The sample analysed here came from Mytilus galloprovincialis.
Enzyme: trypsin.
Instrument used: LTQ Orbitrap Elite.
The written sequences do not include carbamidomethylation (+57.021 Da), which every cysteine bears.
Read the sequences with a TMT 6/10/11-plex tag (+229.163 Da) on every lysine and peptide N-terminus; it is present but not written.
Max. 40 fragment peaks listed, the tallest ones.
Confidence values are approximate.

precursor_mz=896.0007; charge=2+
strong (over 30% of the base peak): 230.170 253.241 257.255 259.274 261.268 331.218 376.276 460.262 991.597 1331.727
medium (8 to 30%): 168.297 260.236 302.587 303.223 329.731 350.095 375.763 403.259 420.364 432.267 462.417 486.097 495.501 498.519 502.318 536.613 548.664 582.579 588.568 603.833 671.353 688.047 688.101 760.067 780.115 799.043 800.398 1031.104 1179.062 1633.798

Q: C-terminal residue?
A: Lysine (K)

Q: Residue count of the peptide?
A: Residues: 11.

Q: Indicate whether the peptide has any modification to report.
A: No reportable modification.

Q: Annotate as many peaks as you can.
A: 230.170 -> tag ion, 303.223 -> a1, 331.218 -> b1, 376.276 -> y1, 432.267 -> a2, 460.262 -> b2, 671.353 -> b4, 800.398 -> b5, 991.597 -> y6, 1331.727 -> y9

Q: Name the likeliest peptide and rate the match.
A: TEPNEPEYLLK 98%

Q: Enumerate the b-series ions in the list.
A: b1, b2, b4 and b5.